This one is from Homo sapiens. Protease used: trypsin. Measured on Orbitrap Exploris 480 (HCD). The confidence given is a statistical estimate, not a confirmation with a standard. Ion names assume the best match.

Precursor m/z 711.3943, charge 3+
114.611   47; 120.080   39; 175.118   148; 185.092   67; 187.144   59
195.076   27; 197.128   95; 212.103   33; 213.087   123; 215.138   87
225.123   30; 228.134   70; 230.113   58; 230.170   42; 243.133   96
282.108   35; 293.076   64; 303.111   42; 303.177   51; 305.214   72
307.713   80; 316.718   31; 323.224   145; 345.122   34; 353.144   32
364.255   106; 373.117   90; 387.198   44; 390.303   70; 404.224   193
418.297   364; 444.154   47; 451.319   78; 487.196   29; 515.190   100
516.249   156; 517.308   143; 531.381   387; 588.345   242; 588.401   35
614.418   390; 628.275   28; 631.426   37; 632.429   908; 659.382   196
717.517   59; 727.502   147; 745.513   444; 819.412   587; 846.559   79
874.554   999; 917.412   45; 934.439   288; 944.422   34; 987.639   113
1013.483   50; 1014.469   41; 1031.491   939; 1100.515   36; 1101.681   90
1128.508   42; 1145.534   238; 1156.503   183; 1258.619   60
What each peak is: 175.118 y1; 185.092 int(PD-CO); 187.144 int(IT-CO); 197.128 int(IT-H2O); 212.103 int(NP); 213.087 int(PD); 215.138 int(IT); 225.123 int(IE-H2O); 228.134 int(IN); 230.113 int(TQ); 243.133 int(IE); 303.111 int(C[Carbamidomethyl]AA); 303.177 y2; 305.214 whole tag; 373.117 int(PDC[Carbamidomethyl]); 387.198 y3-NH3; 390.303 a1; 404.224 y3; 418.297 b1; 444.154 int(PDC[Carbamidomethyl]A); 515.190 int(PDC[Carbamidomethyl]AA); 516.249 y9^2; 517.308 y4; 531.381 b2; 588.345 y5; 614.418 b3-H2O; 628.275 int(PDC[Carbamidomethyl]AAI); 632.429 b3; 659.382 y6; 717.517 a4; 727.502 b4-H2O; 745.513 b4; 819.412 y7; 846.559 a5; 874.554 b5; 917.412 y8-NH3; 934.439 y8; 987.639 b6; 1013.483 y9-H2O; 1014.469 y9-NH3; 1031.491 y9; 1101.681 b7; 1128.508 y10-NH3; 1145.534 y10; 1258.619 y11
Proposed peptides:
- [TMTpro]-LITIEINPDC[Carbamidomethyl]AAITQR 99%
Calculated monoisotopic mass: 2131.1632 Da
Precursor mass error: -1.0 ppm
Explained intensity: 89%
Bond coverage: 15 of 15
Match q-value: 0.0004
Protein match: Catechol O-methyltransferase (COMT, P21964)
Protein's organism: Homo sapiens